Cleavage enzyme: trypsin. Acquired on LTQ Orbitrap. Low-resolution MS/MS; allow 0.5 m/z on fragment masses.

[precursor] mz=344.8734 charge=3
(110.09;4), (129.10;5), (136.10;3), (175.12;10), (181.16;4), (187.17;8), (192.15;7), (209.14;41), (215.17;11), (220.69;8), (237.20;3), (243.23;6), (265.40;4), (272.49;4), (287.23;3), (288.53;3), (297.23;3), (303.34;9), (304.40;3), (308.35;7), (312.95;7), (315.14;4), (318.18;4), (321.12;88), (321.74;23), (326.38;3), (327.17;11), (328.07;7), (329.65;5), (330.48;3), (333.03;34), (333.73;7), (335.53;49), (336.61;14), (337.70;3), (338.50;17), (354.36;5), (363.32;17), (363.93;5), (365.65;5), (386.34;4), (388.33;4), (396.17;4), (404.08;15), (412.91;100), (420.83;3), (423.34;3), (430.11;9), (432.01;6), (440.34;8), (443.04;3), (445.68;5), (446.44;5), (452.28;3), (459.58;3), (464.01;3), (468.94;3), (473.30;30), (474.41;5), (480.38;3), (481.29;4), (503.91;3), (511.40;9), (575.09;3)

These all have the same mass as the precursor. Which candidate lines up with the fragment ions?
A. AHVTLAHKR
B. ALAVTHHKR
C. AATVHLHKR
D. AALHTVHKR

The answer is AHVTLAHKR, option A.

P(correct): 99%
Fragment assignments:
* 110.09 = immonium H
* 175.12 = y1
* 181.16 = a2
* 209.14 = b2
* 303.34 = y2
* 363.32 = y6++
* 412.91 = y7++
* 430.11 = b8++
* 440.34 = y3
* 511.40 = y4